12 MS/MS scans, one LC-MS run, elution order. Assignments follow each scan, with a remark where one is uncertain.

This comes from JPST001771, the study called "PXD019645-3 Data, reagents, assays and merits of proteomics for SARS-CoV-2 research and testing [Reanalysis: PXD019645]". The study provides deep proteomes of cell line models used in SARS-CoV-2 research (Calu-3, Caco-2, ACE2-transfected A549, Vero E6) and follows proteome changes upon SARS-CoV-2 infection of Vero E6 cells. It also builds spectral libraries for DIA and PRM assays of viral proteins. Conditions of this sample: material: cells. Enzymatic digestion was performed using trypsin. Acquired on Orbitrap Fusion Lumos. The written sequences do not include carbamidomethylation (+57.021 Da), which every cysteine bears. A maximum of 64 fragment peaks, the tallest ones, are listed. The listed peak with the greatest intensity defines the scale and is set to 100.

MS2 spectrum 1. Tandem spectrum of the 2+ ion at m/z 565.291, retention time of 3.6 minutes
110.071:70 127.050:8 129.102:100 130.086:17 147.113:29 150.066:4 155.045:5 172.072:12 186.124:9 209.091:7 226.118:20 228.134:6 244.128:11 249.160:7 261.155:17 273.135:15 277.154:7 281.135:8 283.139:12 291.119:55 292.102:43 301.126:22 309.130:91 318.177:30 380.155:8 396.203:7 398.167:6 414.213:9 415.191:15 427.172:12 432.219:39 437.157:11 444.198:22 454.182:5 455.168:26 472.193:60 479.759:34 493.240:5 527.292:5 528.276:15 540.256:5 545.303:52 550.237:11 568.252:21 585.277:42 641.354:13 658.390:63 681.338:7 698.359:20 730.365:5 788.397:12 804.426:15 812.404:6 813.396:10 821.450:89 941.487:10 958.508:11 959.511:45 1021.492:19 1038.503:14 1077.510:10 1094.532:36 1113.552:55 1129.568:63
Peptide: GNHYILNGNK
Confidence: 99%
Calculated monoisotopic mass: 1128.5676 Da
Share of listed intensity explained: 75%
Fragment ions:
immonium H	110.071
y1-H2O	129.102
y1-NH3	130.086
y1	147.113
b2-NH3	155.045
b2	172.072
internal LN	228.134
y2-NH3	244.128
internal YI-CO	249.160
y2	261.155
internal YI	277.154
a3	281.135
b3-H2O	291.119
b3-NH3	292.102
b3	309.130
y3	318.177
internal HYI	414.213
y4-NH3	415.191
y4	432.219
a4	444.198
b4-H2O	454.182
b4-NH3	455.168
b4	472.193
y8++	479.759
y5-NH3	528.276
y5	545.303
b5-NH3	568.252
b5	585.277
y6	658.390
b6-NH3	681.338
b6	698.359
y7-NH3	804.426
b7	812.404
y7	821.450
y8-NH3	941.487
y8	958.508
prec	1129.568

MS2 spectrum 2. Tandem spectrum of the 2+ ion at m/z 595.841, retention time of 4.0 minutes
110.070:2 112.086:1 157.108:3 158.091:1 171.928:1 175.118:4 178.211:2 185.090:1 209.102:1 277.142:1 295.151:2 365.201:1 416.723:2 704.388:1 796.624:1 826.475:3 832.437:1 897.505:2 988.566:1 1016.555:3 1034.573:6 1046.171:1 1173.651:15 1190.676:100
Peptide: RHAPIEQLAR
Confidence: 99%
Calculated monoisotopic mass: 1189.6680 Da
Share of listed intensity explained: 84%
Fragment ions:
immonium H	110.070
immonium R-NH3	112.086
y1-H2O	157.108
y1-NH3	158.091
y1	175.118
b2-NH3	277.142
b3	365.201
b7++	416.723
b6	704.388
y7	826.475
b7	832.437
y8	897.505
a9	988.566
b9	1016.555
y9	1034.573
prec	1190.676

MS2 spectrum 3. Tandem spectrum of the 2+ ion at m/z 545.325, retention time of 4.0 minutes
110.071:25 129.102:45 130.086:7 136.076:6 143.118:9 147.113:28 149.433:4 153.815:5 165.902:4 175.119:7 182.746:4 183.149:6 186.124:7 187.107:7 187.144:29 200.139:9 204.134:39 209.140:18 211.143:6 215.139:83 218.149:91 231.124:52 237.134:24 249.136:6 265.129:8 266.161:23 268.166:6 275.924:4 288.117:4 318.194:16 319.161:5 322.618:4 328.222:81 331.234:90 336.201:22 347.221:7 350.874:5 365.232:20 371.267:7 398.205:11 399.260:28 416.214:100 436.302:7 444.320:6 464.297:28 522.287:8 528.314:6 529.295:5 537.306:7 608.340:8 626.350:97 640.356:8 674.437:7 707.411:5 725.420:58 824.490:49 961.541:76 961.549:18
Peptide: KHVVPLPDGK
Confidence: 99%
Calculated monoisotopic mass: 1088.6342 Da
Share of listed intensity explained: 51%
Fragment ions:
immonium H	110.071
y1-H2O	129.102
y1-NH3	130.086
y1	147.113
internal PL-CO	183.149
y2-H2O	186.124
y2-NH3	187.107
y2	204.134
internal HV-CO	209.140
internal PL	211.143
internal HV	237.134
b2-NH3	249.136
b2	266.161
y3	319.161
internal HVV	336.201
b3-H2O	347.221
b3	365.232
y4-H2O	398.205
y4	416.214
a4	436.302
b4	464.297
y5	529.295
y6-H2O	608.340
y6	626.350
b6	674.437
y7-H2O	707.411
y7	725.420
y8	824.490
y9	961.549

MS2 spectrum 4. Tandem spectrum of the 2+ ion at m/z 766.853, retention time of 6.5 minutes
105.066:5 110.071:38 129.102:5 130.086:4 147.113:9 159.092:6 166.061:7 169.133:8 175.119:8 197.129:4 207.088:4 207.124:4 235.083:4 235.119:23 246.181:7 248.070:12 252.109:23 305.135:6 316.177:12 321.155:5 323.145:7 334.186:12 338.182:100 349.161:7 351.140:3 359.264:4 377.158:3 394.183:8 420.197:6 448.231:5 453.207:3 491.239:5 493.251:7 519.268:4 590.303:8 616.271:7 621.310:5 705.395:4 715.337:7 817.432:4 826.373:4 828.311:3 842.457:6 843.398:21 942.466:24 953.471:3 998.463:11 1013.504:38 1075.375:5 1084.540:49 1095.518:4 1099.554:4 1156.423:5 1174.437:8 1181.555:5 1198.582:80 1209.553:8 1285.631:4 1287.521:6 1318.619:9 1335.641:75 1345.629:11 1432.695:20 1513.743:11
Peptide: SCWEQHCSVLVK
Confidence: 99%
Calculated monoisotopic mass: 1531.6912 Da
Share of listed intensity explained: 16%
Fragment ions:
immonium H	110.071
y1-H2O	129.102
y1-NH3	130.086
y1	147.113
immonium W	159.092
y2	246.181
b2	248.070
y3	359.264
y6	705.395
b6	828.311
y7	842.457
b8	1075.375
y9	1099.554
b9-H2O	1156.423
b9	1174.437
y10	1285.631
b10	1287.521

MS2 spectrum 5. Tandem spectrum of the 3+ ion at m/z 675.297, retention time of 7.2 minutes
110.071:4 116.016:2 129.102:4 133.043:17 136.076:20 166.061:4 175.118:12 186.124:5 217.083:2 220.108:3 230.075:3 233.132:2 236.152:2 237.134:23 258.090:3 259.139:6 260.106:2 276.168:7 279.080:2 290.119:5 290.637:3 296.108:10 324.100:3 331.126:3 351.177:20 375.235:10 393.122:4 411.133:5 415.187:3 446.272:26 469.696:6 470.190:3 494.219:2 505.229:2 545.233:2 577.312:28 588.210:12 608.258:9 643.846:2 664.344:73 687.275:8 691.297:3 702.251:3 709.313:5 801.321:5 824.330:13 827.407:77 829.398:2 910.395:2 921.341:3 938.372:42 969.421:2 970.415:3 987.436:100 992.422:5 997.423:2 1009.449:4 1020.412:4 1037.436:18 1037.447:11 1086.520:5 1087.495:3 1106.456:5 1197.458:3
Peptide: VHNPCTDNVCYSMAVTR
Confidence: 99%
Calculated monoisotopic mass: 2022.8710 Da
Share of listed intensity explained: 86%
Fragment ions:
immonium H	110.071
immonium C(cam)	133.043
immonium Y	136.076
y1	175.118
internal TD	217.083
internal DN	230.075
b2	237.134
internal PC	258.090
y2-NH3	259.139
internal VC	260.106
y2	276.168
internal SMA	290.119
internal CY-CO	296.108
internal CY	324.100
internal TDN	331.126
b3	351.177
y3	375.235
internal CYS-H2O	393.122
internal CYS	411.133
y4	446.272
b8++	469.696
y8++	494.219
y5	577.312
internal PCTDN	588.210
b5	608.258
y6	664.344
internal PCTDNV	687.275
b6-H2O	691.297
b6	709.313
b7	824.330
y7	827.407
b8-NH3	921.341
b8	938.372
y8-H2O	969.421
y8-NH3	970.415
y8	987.436
a9	1009.449
b9-NH3	1020.412
b9	1037.447

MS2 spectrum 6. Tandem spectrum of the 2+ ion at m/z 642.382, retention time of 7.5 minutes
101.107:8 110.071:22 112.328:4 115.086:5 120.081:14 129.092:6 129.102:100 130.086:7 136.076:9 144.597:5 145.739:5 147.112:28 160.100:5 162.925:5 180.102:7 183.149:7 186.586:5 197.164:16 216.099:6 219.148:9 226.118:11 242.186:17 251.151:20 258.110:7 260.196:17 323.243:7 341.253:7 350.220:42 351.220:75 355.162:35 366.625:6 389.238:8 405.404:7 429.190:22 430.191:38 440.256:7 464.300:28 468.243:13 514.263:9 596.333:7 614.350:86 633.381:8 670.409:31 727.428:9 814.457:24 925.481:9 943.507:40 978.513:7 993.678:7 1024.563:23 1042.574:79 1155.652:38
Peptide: KLVESLPQEIK
Confidence: 99%
Calculated monoisotopic mass: 1282.7497 Da
Share of listed intensity explained: 60%
Fragment ions:
a1	101.107
y1-H2O	129.102
y1-NH3	130.086
y1	147.112
internal PQ	226.118
b2	242.186
internal QE	258.110
y2	260.196
b3-H2O	323.243
b3	341.253
internal PQE	355.162
y3	389.238
internal LPQE	468.243
y5-H2O	596.333
y5	614.350
prec-H2O++	633.381
b6	670.409
y6	727.428
y7	814.457
y8	943.507
b9	1024.563
y9	1042.574
y10	1155.652

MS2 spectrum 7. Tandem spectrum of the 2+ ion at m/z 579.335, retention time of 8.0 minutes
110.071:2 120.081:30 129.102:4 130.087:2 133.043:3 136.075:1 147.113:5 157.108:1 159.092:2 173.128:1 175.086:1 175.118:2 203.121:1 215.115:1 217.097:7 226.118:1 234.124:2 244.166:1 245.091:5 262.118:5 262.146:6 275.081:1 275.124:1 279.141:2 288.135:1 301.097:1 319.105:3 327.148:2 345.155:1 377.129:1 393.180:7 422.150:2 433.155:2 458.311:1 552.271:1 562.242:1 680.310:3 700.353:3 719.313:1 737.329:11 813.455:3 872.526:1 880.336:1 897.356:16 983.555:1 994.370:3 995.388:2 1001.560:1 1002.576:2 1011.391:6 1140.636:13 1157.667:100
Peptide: REATLELLGR
Confidence: 90%
Calculated monoisotopic mass: 1156.6564 Da
Share of listed intensity explained: 41%
Fragment ions:
y1-H2O	157.108
y1	175.118
y2-NH3	215.115
y4	458.311
b6	700.353
b7	813.455
y8	872.526
b9	983.555
y9	1001.560
prec	1157.667

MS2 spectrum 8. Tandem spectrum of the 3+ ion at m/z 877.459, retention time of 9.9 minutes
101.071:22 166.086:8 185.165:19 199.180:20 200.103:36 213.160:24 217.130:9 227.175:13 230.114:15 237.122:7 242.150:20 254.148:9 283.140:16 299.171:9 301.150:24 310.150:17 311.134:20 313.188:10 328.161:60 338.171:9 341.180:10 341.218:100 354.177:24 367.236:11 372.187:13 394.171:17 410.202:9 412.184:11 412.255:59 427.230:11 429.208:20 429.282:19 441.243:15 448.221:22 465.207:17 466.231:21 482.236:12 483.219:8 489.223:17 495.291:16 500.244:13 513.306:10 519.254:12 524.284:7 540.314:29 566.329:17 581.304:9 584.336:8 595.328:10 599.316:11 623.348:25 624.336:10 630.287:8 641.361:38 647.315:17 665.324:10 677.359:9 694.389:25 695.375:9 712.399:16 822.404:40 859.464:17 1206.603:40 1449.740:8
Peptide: LLAENEDVVVVDKPSSIPVHPCGR
Confidence: 60%
Fragment ions:
a2	199.180
b2	227.175
y4	489.223
y7	822.404
y11	1206.603

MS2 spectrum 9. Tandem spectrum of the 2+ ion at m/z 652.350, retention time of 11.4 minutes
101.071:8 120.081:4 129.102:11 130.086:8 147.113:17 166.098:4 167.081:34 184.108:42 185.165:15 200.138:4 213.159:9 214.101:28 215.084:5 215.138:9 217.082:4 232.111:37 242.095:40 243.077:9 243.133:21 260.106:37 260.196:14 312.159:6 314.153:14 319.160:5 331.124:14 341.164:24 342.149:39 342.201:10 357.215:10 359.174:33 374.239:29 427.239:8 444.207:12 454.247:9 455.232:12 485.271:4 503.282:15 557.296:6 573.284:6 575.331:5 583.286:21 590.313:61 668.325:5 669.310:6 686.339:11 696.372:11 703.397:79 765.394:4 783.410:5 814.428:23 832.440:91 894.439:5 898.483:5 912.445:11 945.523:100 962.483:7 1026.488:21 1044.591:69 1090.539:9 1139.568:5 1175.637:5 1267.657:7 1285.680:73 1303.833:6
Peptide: QMVLELSENLK
Confidence: 99%
Calculated monoisotopic mass: 1302.6853 Da
Share of listed intensity explained: 76%
Fragment ions:
a1	101.071
y1-H2O	129.102
y1-NH3	130.086
y1	147.113
internal VL-CO	185.165
internal VL	213.159
internal LE-CO	215.138
internal SE	217.082
a2	232.111
b2-H2O	242.095
b2-NH3	243.077
internal LE	243.133
b2	260.106
y2	260.196
internal SEN	331.124
b3-H2O	341.164
b3-NH3	342.149
internal VLE	342.201
y3-NH3	357.215
b3	359.174
y3	374.239
internal LSEN	444.207
b4-H2O	454.247
b4-NH3	455.232
y4-H2O	485.271
y4	503.282
y5-NH3	573.284
b5-H2O	583.286
y5	590.313
b6-H2O	696.372
y6	703.397
b7-H2O	783.410
y7-H2O	814.428
y7	832.440
b8-H2O	912.445
y8	945.523
b9-H2O	1026.488
y9	1044.591
b10-H2O	1139.568
y10	1175.637

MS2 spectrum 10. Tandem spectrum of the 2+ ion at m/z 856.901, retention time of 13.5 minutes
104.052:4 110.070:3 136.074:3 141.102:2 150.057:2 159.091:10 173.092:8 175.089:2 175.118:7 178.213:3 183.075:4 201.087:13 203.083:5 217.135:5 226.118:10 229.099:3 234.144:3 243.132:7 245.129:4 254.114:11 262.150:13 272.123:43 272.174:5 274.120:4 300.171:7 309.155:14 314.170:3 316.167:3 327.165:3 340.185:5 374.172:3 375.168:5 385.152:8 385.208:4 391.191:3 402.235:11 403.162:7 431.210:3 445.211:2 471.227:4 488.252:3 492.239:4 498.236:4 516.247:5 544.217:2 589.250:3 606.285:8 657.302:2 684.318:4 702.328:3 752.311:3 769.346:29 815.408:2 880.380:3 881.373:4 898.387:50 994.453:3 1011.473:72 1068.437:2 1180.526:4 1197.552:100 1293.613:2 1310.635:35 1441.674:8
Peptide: EAAMLWLEYNTESR
Confidence: 99%
Calculated monoisotopic mass: 1711.7876 Da
Share of listed intensity explained: 85%
Fragment ions:
immonium M	104.052
immonium Y	136.074
immonium W	159.091
a2	173.092
internal AM-CO	175.089
y1	175.118
b2-H2O	183.075
b2	201.087
internal AM	203.083
internal LE	243.132
b3-H2O	254.114
y2	262.150
b3	272.123
internal LW-CO	272.174
internal AAM	274.120
internal LW	300.171
internal AML	316.167
a4	375.168
b4-H2O	385.152
y3	391.191
b4	403.162
internal MLW	431.210
a5	488.252
y4	492.239
b5-H2O	498.236
b5	516.247
y5-NH3	589.250
y5	606.285
b6-H2O	684.318
b6	702.328
y6-NH3	752.311
y6	769.346
b7	815.408
y7-H2O	880.380
y7	898.387
y8-NH3	994.453
y8	1011.473
y9-NH3	1180.526
y9	1197.552
y10-NH3	1293.613
y10	1310.635
y11	1441.674

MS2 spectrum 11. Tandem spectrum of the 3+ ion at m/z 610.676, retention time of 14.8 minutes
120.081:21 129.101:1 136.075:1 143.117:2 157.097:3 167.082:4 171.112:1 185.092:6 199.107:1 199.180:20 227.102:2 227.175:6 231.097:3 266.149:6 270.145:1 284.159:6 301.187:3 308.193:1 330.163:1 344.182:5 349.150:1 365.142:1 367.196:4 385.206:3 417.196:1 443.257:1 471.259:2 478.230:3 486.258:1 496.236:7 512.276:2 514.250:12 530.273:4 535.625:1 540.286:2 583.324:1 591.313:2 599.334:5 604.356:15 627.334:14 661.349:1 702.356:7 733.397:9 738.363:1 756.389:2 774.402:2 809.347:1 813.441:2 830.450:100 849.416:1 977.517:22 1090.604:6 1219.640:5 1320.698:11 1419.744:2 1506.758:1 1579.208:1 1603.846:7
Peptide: LLPSVTELFPEFRPGK
Confidence: 99%
Calculated monoisotopic mass: 1829.0087 Da
Share of listed intensity explained: 81%
Fragment ions:
immonium F	120.081
y1-H2O	129.101
internal PS-CO	157.097
internal PS-H2O	167.082
internal PS	185.092
internal PE-CO	199.107
a2	199.180
internal PE	227.102
b2	227.175
internal TE	231.097
y3-NH3	284.159
y3	301.187
internal VTE	330.163
internal TEL	344.182
internal PSVT	385.206
internal SVTE	417.196
internal PSVTE	514.250
internal PEFR	530.273
y5	604.356
internal PSVTEL	627.334
y6	733.397
y7	830.450
y8	977.517
y9	1090.604
y10	1219.640
y11	1320.698
y14	1603.846

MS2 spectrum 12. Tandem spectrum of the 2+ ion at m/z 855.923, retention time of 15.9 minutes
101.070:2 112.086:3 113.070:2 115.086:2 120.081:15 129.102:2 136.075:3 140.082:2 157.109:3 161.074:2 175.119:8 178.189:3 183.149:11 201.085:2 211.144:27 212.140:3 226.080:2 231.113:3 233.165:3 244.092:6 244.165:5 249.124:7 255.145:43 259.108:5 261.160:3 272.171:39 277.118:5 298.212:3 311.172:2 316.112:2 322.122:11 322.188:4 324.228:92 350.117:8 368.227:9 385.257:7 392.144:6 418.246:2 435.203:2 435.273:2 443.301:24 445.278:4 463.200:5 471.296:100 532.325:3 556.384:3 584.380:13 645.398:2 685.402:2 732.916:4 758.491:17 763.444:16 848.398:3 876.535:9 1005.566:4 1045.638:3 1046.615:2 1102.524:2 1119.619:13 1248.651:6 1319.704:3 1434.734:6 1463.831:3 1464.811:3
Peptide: FEDAENEISQLIFR
Confidence: 99%
Calculated monoisotopic mass: 1709.8261 Da
Share of listed intensity explained: 19%
Fragment ions:
immonium Q	101.070
immonium R-NH3	112.086
immonium F	120.081
y1-H2O	157.109
y1	175.119
a2	249.124
b2-H2O	259.108
b2	277.118
y2	322.188
b3	392.144
y3-NH3	418.246
y3	435.273
y6	763.444
y7	876.535
y8	1005.566
y9	1119.619
y10	1248.651
y11	1319.704
y12	1434.734